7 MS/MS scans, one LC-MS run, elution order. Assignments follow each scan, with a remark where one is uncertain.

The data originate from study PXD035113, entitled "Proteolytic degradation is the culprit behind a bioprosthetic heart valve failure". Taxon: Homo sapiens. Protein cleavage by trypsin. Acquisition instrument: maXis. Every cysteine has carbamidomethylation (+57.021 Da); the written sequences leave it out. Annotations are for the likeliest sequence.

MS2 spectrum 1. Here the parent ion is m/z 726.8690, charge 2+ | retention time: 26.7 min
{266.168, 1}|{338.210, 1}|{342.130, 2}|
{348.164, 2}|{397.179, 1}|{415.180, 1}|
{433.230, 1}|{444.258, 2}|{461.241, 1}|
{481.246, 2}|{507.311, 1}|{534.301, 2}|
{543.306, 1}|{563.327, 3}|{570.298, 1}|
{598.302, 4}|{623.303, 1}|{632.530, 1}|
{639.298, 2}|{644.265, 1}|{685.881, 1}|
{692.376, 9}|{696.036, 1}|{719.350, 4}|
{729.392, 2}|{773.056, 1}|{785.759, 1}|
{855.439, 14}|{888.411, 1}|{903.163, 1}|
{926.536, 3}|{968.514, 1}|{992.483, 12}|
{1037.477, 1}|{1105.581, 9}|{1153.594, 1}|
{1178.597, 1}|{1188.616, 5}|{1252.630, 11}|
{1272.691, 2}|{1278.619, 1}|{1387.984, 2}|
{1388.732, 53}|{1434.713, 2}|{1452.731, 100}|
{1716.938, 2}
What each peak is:
563.33  y4
692.38  y5 +E
855.44  y6 +Y
992.48  y7 +H
1105.58  y8 +L
1252.63  y9 +M[Oxidation]
348.16  b3 +SLM[Oxidation]
461.24  b4 +L
598.30  b5 +H
1037.48  b8 +YEF
1278.62  b10 +LQ
1188.62  y9-64
534.30  b5-64
1452.73  p
Best hit: SLM[Oxidation]LHYEFLQR
Confidence: 99%
Matched intensity: 63%
Neutral mass: 1451.723 Da

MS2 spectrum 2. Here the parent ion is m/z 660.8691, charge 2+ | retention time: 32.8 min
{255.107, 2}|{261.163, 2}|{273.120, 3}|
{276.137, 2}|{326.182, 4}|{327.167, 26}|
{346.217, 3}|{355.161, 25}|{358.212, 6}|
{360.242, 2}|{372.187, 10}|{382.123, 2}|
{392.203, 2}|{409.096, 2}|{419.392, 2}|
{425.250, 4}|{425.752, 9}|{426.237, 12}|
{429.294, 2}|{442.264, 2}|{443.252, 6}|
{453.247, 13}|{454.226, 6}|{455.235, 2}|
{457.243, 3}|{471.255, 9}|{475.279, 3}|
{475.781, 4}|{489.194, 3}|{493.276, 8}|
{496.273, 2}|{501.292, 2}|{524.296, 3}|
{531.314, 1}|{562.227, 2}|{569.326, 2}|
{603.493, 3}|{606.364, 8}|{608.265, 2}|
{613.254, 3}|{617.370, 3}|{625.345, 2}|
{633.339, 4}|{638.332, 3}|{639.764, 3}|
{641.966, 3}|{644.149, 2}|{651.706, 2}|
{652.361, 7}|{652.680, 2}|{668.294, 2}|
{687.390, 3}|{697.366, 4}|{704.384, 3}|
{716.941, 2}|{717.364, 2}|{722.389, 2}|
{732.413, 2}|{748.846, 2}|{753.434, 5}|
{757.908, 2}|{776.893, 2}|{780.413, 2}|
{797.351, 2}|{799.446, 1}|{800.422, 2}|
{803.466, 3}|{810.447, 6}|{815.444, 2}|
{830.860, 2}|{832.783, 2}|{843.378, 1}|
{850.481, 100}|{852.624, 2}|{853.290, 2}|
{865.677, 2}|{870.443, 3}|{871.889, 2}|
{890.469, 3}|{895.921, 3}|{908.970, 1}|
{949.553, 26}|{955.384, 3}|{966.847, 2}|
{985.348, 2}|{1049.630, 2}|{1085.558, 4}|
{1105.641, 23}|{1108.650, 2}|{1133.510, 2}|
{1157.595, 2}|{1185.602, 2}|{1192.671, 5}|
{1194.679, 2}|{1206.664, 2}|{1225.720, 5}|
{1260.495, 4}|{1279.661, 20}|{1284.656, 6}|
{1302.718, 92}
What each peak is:
493.28  y4
606.36  y5 +I
753.43  y6 +F
850.48  y7 +P
949.55  y8 +V
475.28  y8^2
1105.64  y10 +GV
1192.67  y11 +S
273.12  b3 +QSG
372.19  b4 +V
471.26  b5 +V
255.11  b3-18
355.16  b4-17
453.25  b5-18
454.23  b5-17
697.37  b7-18
810.45  b8-18
1157.60  b11-17
652.36  p-17^2
276.14  int FQ
358.21  int PFI
633.34  int PFIFQ
Best hit: QSGVVPFIFQAK
Confidence: 99%
Matched intensity: 45%
Neutral mass: 1319.724 Da

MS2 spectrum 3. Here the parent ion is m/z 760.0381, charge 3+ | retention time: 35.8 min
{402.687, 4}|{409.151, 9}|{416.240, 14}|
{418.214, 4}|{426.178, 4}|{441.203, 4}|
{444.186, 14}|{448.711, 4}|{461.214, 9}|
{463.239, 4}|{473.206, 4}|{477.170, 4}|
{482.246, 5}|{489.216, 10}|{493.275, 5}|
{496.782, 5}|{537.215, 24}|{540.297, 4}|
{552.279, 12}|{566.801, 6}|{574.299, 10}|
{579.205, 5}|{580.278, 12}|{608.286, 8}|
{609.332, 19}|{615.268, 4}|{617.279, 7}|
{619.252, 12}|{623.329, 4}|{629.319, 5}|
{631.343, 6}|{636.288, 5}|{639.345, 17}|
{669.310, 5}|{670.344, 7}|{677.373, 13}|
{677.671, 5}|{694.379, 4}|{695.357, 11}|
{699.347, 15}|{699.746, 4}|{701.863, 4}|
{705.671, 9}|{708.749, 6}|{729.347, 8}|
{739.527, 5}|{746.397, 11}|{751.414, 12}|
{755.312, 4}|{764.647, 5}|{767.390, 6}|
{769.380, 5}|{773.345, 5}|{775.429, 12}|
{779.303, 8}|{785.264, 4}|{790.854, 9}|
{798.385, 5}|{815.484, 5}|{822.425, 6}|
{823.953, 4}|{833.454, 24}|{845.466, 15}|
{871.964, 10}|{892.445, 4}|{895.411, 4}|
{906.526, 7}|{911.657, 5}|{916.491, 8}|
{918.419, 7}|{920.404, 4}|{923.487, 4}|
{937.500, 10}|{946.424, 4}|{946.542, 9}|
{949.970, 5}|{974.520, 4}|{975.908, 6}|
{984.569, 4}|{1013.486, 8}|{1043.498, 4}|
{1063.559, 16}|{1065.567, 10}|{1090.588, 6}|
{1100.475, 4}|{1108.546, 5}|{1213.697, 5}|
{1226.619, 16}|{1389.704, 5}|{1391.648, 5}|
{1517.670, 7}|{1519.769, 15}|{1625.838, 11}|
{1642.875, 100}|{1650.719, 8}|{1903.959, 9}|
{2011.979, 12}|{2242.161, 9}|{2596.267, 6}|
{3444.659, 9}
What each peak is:
609.33  y5
746.40  y6 +H
845.47  y7 +V
916.49  y8 +A
1063.56  y9 +F
1226.62  y10 +Y
1389.70  y11 +Y
695.36  y11^2
409.15  b3 +FTC
537.22  b4 +Q
636.29  b5 +V
1625.84  y14-17
2011.98  y17-18
619.25  b5-17
1043.50  b18-18^2
608.29  a5
489.22  int TCQV
580.28  int PGVYY
Best hit: FTCQVPGVYYFAVHATVYR
Confidence: 90%
Matched intensity: 24%
Neutral mass: 2277.092 Da

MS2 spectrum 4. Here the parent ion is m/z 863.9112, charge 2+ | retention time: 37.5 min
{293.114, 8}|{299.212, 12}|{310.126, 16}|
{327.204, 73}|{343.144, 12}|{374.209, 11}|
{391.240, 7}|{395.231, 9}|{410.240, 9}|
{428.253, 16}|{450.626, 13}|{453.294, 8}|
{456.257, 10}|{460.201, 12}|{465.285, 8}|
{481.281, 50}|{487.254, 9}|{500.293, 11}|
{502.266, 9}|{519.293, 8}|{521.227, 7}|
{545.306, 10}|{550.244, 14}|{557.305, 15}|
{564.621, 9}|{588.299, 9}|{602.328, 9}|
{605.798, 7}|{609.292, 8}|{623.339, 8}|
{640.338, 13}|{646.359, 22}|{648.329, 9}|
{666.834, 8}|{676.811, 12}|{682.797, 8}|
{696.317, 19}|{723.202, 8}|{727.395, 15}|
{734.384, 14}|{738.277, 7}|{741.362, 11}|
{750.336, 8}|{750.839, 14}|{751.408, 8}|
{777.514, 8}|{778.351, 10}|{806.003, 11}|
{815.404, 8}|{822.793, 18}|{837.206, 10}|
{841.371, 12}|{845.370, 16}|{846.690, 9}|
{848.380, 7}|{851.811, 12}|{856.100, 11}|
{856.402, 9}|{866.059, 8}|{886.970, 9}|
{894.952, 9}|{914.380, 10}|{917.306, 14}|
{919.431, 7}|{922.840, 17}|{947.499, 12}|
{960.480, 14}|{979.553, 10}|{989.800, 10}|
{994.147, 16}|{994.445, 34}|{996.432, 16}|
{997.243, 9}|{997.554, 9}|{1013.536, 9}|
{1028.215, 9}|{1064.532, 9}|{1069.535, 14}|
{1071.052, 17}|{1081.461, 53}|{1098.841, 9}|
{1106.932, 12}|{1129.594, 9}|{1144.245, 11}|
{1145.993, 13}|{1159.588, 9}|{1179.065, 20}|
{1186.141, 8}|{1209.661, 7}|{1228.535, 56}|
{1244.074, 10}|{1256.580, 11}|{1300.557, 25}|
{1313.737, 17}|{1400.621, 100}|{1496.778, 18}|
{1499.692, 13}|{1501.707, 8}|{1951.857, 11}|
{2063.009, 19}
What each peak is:
519.29  y4
994.45  y8
1081.46  y9 +S
1228.54  y10 +F
1400.62  y12 +TA
1499.69  y13 +V
750.34  y13^2
327.20  b3 +NLV
428.25  b4 +T
646.36  b6 +AF
502.27  y4-17
410.24  b4-18
481.28  b5-18
299.21  a3
750.84  y13^2 13C
Best hit: NLVTAFSNMDDMLQK
Confidence: 99%
Matched intensity: 33%
Neutral mass: 1725.808 Da

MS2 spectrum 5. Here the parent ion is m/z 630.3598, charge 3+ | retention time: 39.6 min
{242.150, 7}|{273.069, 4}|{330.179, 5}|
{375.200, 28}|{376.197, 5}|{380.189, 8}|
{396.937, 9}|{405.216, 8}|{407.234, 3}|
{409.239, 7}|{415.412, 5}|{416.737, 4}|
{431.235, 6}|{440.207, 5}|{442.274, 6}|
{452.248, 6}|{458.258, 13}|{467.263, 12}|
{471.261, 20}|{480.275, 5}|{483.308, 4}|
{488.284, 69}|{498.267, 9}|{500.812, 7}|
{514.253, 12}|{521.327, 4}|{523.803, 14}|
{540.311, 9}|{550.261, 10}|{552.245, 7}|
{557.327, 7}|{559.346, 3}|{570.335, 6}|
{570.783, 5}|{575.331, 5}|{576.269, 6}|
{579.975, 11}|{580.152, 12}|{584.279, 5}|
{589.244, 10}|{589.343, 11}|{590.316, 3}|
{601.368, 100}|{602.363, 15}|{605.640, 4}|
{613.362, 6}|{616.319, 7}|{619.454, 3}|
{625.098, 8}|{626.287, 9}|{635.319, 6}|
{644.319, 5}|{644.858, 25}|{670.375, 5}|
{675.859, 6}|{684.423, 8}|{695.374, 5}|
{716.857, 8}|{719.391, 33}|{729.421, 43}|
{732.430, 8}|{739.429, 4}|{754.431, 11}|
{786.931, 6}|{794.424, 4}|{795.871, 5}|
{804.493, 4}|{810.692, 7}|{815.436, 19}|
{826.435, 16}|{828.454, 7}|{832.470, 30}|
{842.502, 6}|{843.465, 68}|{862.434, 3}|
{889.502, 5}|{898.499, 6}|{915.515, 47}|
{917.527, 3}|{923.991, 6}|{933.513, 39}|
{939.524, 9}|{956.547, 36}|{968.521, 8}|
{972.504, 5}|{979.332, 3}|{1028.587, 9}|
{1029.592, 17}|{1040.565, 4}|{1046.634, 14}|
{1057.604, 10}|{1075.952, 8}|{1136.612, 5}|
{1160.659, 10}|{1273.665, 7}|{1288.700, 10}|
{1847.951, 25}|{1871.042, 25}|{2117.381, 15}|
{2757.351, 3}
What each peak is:
601.37  y5
729.42  y6 +Q
956.55  y8 +RA
933.51  b8
467.26  b8^2
1160.66  b10 +RA
1288.70  b11 +Q
644.86  b11^2
815.44  b14^2 +NQV
939.52  y8-17
458.26  b8-18^2
Best hit: LAQEYSKLRAQNQVLK
Confidence: 65%
Neutral mass: 1888.058 Da

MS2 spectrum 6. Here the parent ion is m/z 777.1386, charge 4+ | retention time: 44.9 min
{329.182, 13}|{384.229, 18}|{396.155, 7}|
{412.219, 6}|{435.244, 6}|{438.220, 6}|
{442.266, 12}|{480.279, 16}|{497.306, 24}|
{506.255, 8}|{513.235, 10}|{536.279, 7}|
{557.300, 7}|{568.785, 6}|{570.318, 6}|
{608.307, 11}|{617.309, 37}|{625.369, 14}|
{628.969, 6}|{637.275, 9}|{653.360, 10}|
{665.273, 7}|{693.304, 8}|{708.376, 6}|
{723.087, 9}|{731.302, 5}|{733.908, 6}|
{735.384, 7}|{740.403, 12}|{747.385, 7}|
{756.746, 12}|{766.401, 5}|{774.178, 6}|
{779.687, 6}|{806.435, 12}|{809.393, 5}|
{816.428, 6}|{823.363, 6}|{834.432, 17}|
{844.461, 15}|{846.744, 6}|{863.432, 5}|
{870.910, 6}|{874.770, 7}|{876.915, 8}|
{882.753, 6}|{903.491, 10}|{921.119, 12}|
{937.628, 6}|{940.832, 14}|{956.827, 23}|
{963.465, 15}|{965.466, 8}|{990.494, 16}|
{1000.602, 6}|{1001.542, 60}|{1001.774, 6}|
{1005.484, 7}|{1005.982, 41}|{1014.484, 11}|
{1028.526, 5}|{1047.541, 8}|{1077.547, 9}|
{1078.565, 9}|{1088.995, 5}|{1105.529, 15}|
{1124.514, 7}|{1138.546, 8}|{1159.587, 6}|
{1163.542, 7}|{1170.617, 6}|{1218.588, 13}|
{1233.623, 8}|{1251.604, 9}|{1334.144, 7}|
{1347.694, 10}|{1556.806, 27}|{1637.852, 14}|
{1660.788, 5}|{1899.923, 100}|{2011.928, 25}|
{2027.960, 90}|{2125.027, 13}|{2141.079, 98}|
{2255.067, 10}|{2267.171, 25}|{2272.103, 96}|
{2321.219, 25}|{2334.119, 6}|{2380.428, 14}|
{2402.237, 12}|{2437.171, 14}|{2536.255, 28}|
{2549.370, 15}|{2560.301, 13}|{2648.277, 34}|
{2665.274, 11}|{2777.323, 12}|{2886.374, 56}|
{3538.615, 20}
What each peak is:
625.37  y5
740.40  y6 +D
990.49  y8 +SY
1105.53  y9 +D
1233.62  y10 +K
617.31  y10^2
876.92  y14^2
1899.92  y15 +F
2027.96  y16 +Q
1014.48  y16^2
2141.08  y17 +I
2272.10  y18 +M
2536.26  y20 +TY
2777.32  y22 +LQ
329.18  b3 +LSQ
442.27  b4 +L
570.32  b5 +Q
834.43  b7 +TY
965.47  b8 +M
1078.57  b9 +I
608.31  y10-18^2
1005.48  y16-18^2
1005.98  y16-17^2
2255.07  y18-17
653.36  b6-18
816.43  b7-18
Best hit: LSQLQTYMIQFDQYIKDSYDLHDLK
Confidence: 99%
Matched intensity: 44%
Neutral mass: 3104.525 Da

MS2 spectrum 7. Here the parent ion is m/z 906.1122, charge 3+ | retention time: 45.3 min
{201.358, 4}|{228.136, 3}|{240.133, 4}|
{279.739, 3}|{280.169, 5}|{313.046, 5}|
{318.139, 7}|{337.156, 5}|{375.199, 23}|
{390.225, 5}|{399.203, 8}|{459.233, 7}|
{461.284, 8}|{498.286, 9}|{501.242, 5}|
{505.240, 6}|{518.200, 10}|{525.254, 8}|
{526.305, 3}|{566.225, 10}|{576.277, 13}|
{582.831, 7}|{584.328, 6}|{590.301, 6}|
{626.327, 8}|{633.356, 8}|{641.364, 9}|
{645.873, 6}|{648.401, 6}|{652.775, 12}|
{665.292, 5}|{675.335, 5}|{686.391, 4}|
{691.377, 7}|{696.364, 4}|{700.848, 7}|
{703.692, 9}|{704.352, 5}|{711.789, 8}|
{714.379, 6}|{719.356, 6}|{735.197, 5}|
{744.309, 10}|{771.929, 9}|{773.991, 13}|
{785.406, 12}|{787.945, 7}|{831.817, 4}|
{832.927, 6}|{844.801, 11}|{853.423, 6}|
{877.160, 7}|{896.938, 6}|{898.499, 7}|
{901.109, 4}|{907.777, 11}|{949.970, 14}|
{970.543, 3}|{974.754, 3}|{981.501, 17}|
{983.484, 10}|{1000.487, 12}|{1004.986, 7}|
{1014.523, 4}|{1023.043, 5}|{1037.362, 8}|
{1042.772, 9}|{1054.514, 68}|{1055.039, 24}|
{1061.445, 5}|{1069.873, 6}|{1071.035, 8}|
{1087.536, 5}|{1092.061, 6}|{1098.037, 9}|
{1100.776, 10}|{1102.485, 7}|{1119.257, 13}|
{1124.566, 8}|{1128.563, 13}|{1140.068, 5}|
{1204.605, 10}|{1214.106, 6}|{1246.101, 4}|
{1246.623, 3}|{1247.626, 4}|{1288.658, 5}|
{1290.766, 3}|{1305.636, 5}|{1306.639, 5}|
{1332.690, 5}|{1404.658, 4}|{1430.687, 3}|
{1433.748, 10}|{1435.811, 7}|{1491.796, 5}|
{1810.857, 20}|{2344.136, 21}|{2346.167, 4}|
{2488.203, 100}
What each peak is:
399.20  y3 +HSR
1087.54  y10
1810.86  y17
1054.51  y20^2 +PLS
1098.04  y21^2 +S
228.14  b2 +NI
375.20  b3 +F
896.94  y17-18^2
505.24  b4-17
Best hit: NIFFSPLSISAAYAM[Oxidation]LSLGACSHSR
Confidence: 90%
Matched intensity: 16%
Neutral mass: 2715.315 Da